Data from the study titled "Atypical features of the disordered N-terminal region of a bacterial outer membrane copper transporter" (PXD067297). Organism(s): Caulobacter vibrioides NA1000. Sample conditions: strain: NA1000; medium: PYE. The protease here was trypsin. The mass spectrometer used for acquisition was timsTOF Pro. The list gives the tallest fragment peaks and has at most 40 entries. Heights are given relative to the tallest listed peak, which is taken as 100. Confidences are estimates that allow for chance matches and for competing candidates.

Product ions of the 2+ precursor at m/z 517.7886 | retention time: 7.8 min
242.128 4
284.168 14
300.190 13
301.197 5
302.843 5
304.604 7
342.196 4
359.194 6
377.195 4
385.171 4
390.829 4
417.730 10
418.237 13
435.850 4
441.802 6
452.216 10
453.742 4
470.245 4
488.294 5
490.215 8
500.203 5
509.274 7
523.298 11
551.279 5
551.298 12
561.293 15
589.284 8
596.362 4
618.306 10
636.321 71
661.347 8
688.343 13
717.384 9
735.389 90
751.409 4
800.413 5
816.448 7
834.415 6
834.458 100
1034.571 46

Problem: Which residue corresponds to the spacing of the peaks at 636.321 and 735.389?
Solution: The separation is 99.068, consistent with valine (V) at residue mass 99.068.

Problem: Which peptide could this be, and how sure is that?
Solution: SIVVSHQHK (confidence 98%)

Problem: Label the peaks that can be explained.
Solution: {"y2": 284.168, "b3": 300.190, "y6-H2O++": 359.194, "y7++": 417.730, "internal-SHQH": 490.215, "precursor-NH3++": 509.274, "y5-H2O": 618.306, "y5": 636.321, "y6-H2O": 717.384, "y6": 735.389, "b7": 751.409, "y7-H2O": 816.448, "y7": 834.458, "precursor": 1034.571}

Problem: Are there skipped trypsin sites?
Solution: No missed cleavages.

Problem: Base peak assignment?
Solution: For m/z 834.458, the assignment is y7: the last 7 residues (VVSHQHK), charge 1+.

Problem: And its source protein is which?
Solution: Methionine adenosyltransferase (metK, A0A0H3C5U2), residues 199 to 207.

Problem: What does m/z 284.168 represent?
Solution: Ion y2 is the peak at m/z 284.168: the last 2 residues (HK), charge 1+.